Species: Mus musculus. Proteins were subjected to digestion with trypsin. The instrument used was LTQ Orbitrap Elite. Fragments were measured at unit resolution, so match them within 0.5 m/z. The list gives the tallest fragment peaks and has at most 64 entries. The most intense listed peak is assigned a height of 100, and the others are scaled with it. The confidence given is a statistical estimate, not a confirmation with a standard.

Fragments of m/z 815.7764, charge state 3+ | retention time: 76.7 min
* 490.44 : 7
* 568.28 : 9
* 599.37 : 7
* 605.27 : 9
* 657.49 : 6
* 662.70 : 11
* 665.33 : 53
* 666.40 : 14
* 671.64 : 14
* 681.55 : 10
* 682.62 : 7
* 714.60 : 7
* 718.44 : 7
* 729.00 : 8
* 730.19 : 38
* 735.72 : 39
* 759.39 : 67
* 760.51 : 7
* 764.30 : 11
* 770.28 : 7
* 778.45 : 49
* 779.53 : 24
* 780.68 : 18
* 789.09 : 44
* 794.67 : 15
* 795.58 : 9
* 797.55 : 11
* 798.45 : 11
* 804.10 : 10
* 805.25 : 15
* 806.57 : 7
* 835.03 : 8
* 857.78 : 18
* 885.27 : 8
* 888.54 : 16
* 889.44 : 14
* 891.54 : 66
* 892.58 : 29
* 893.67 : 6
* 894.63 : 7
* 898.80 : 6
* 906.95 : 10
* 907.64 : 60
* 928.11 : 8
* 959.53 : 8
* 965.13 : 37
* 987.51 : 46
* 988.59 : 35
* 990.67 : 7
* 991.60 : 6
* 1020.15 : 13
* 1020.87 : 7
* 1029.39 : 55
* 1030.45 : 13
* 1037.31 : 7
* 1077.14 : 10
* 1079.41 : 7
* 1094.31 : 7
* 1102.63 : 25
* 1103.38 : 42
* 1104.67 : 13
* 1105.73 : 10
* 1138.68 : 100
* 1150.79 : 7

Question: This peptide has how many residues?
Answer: Residues: 23.

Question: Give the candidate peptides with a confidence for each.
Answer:
  GIAFEDVRVPKENVLIGEGAGFK	confident, 99%

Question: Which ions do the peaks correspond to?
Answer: 759.39 is y21+++, 891.54 is y9, 1029.39 is y19++, 665.33 is y7, 778.45 is y8, 987.51 is b9, 735.72 is y20+++, 730.19 is y14++, 988.59 is b9 13C, 892.58 is y9 13C, 1102.63 is y20++, 857.78 is y16++, 888.54 is b8, 666.40 is y7 13C, 671.64 is b12++, 1104.67 is y11, 1020.15 is y19-H2O++, 906.95 is y17++, 681.55 is y13++, 1105.73 is y11 13C, 605.27 is y17+++ or a6, 959.53 is a9, 990.67 is y10

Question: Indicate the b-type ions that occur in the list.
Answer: b8, b9 and b12.

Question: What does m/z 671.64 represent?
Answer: m/z 671.64 is identified as b12++, representing the first 12 residues (GIAFEDVRVPKE), charge 2+.